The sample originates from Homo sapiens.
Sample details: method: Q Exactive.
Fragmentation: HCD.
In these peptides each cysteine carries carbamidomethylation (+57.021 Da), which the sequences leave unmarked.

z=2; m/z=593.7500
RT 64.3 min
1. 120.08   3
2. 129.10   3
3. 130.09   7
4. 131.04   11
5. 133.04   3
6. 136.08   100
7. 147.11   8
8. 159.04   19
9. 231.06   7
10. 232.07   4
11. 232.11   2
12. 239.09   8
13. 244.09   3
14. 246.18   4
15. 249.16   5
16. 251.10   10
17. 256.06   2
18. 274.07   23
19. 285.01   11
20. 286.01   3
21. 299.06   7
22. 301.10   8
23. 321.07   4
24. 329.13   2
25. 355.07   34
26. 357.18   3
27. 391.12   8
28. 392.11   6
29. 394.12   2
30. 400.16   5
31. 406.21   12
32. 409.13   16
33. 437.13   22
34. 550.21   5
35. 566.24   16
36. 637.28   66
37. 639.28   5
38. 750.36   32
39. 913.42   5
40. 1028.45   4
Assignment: [+43.0058]-DDYIACCVK
Chance of being right: 99%
Modified residues: carbamylation on the N-terminus
Monoisotopic mass: 1185.4794 Da
Precursor mass error: +5.1 ppm
Protein match: Sorcin (SRI, P30626)
Protein positions: 157-165
Neutral mass: 1185.485 Da
Order not fixed by the main ion series: none
Fragment annotation:
- immonium Y, 136.08
- y(5), 637.28
- y(6), 750.36
- b(2), 274.07
- b(3), 437.13
- b(1), 159.04
- a(3), 409.13
- y(4), 566.24
- y(3), 406.21
- a(1), 131.04
- y(1), 147.11
- y(1)-17, 130.09
- int. ACC, 392.11
- y(7), 913.42
- b(4), 550.21
- y(8), 1028.45
- int. AC, 232.07
- y(2), 246.18
- int. CC, 321.07
- y(1)-18, 129.10
- immonium C(cam), 133.04
- b(2)-18, 256.06